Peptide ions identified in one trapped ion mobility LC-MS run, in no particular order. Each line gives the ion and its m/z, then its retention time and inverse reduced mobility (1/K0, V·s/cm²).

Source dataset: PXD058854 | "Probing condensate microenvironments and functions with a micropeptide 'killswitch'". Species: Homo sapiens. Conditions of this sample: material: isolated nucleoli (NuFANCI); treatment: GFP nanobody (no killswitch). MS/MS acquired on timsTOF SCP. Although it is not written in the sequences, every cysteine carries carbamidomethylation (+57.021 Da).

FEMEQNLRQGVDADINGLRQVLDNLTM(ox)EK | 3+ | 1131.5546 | 61.8 min | 1.313
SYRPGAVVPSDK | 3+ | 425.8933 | 17.2 min | 0.749
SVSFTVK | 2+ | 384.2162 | 28.5 min | 0.723
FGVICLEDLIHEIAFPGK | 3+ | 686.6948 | 63.4 min | 0.934
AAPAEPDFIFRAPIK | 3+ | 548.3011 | 42.2 min | 0.829
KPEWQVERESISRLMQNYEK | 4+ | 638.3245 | 39.3 min | 0.884
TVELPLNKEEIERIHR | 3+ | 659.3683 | 32.2 min | 0.941
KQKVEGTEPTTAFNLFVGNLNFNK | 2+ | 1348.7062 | 49.9 min | 1.406
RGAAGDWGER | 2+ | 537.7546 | 13.0 min | 0.864
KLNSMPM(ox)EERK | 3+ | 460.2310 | 11.6 min | 0.731
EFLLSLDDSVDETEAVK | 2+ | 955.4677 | 47.9 min | 1.163
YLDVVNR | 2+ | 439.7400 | 23.2 min | 0.804
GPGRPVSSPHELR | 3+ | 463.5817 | 13.1 min | 0.793
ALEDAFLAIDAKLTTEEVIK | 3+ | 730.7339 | 56.4 min | 0.989
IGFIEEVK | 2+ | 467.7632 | 33.9 min | 0.823
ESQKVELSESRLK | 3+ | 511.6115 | 17.0 min | 0.827
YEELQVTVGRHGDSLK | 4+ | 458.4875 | 25.6 min | 0.789
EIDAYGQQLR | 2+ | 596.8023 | 23.4 min | 0.906